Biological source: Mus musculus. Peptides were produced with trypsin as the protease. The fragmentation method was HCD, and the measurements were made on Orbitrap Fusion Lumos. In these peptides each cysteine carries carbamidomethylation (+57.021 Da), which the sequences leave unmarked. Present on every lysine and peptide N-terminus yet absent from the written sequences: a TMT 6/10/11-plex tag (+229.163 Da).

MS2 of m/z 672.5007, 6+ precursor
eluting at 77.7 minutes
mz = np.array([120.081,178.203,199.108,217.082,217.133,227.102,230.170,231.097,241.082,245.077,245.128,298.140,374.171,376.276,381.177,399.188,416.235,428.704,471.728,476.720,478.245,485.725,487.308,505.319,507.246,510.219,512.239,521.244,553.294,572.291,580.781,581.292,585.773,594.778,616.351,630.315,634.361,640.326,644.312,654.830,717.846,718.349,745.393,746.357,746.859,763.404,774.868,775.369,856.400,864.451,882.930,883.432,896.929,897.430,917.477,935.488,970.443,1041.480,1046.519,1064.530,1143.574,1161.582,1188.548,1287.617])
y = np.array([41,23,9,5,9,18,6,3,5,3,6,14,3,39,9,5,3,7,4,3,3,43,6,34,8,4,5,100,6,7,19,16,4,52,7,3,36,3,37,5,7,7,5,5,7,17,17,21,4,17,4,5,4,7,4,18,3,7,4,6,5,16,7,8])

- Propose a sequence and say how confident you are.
  #1 ADHSSENAFVFGGPFLTDESSLLAFPEATEEEK, confident

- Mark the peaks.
  m/z 376.276: y1
m/z 505.319: y2
m/z 634.361: y3
m/z 763.404: y4
m/z 864.451: y5
m/z 935.488: y6
m/z 1064.530: y7
m/z 1161.582: y8
m/z 581.292: y8++
m/z 654.830: y9++
m/z 416.235: b2
m/z 553.294: b3
m/z 640.326: b4
m/z 856.400: b6
m/z 428.704: b6++
m/z 970.443: b7
m/z 485.725: b7++
m/z 1041.480: b8
m/z 521.244: b8++
m/z 1188.548: b9
m/z 594.778: b9++
m/z 1287.617: b10
m/z 644.312: b10++
m/z 717.846: b11++
m/z 746.357: b12++
m/z 774.868: b13++
m/z 896.929: b15++
m/z 487.308: y2-H2O
m/z 616.351: y3-H2O
m/z 745.393: y4-H2O
m/z 917.477: y6-H2O
m/z 1046.519: y7-H2O
m/z 1143.574: y8-H2O
m/z 572.291: y8-H2O++
m/z 476.720: b7-H2O++
m/z 512.239: b8-H2O++
m/z 585.773: b9-H2O++
m/z 199.108: internal-PE-CO
m/z 217.082: internal-SE
m/z 217.133: internal-PF-CO
m/z 227.102: internal-PE
m/z 231.097: internal-TE
m/z 245.077: internal-DE
m/z 245.128: internal-PF
m/z 298.140: internal-PEA
m/z 374.171: internal-FPE
m/z 399.188: internal-PEAT
m/z 120.081: imm(F)
m/z 230.170: tag ion
m/z 718.349: b11++ isotope
m/z 746.859: b12++ isotope
m/z 775.369: b13++ isotope
m/z 897.430: b15++ isotope